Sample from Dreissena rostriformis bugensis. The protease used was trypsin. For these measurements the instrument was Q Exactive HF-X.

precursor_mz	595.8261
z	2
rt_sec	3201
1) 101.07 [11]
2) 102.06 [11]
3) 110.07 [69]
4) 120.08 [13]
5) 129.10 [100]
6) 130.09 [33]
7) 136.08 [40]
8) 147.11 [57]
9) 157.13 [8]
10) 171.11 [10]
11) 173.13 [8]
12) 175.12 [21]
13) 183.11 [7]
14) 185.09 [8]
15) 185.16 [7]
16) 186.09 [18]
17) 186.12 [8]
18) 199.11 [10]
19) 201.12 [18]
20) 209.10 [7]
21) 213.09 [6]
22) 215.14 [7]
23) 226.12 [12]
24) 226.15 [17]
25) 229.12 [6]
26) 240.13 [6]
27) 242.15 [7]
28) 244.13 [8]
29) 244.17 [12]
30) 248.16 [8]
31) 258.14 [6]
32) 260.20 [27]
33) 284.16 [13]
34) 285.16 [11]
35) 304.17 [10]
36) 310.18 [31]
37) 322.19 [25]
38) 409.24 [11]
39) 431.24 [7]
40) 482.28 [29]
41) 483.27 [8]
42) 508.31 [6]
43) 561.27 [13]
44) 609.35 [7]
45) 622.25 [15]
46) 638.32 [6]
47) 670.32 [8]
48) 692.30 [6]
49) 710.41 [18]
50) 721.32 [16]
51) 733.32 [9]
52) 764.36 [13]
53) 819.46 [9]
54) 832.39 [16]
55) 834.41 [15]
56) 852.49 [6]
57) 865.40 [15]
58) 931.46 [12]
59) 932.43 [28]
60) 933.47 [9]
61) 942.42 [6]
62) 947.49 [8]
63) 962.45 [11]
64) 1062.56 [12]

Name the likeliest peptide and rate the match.
KDQMTEVVLK
Confidence in the match: 99%
Runners-up: nothing close

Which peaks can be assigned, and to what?
ion	m/z
Imm-Q	101.07
Imm-E	102.06
y1-18	129.10
y1-17	130.09
y1	147.11
b2-18	226.12
b2	244.13
y2	260.20
b6	733.32
y7	819.46
b7	832.39
b8	931.46
y9	1062.56

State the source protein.
Rab6 (DPMN_135767, A0A9D4JC08, Dreissena polymorpha), residues 184 to 193.